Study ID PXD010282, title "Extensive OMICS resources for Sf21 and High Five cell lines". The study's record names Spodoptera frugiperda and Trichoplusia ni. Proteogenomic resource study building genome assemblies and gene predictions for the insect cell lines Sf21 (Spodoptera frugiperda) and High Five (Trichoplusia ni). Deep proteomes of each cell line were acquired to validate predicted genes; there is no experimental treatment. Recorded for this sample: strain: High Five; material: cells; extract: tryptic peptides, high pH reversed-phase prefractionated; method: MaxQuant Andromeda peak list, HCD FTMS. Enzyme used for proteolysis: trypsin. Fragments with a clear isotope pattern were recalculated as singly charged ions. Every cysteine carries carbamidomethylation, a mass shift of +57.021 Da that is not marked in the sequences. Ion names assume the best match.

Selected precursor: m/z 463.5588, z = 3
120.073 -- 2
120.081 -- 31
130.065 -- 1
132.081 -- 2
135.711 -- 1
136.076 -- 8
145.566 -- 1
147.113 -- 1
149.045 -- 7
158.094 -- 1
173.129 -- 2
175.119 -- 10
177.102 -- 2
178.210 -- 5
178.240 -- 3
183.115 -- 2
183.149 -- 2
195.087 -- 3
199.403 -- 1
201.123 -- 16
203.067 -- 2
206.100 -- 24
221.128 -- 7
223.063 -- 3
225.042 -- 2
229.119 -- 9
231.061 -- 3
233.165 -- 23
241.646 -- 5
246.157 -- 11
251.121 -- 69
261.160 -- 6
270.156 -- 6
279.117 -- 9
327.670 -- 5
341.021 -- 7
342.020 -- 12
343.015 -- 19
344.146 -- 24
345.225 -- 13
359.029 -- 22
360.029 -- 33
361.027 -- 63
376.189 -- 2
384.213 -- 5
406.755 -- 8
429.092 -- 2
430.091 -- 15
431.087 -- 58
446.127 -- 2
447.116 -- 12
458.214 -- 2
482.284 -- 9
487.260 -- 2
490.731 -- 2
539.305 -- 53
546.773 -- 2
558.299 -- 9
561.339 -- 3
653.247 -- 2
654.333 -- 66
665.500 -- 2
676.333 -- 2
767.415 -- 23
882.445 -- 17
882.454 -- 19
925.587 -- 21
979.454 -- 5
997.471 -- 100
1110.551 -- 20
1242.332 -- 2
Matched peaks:
997.471: y9
251.121: a2
654.333: y6
539.305: y5
120.081: imm. F
344.146: LDD internal
767.415: y7
233.165: FL-28 internal
1110.551: y10
882.445: y8
201.123: LD-28 internal
345.225: y3
246.157: y2
175.119: y1
229.119: LD internal
482.284: y4
279.117: b2
270.156: y5^2
261.160: FL internal
327.670: y6^2
384.213: y7^2
241.646: y4^2
979.454: y9-18
231.061: DD internal
195.087: GH internal
546.773: y10-18^2
490.731: y9-17^2
376.189: FLD internal
203.067: DD-28 internal
158.094: y1-17
Plausible peptides: {"MFLDDLDGHVAR": "99%"}
Mods: none | Molecular formula: C60H93N17O19S | Calculated mass: 1387.6554 Da | Mass error: -0.6 ppm | Bonds covered: 10 of 11 | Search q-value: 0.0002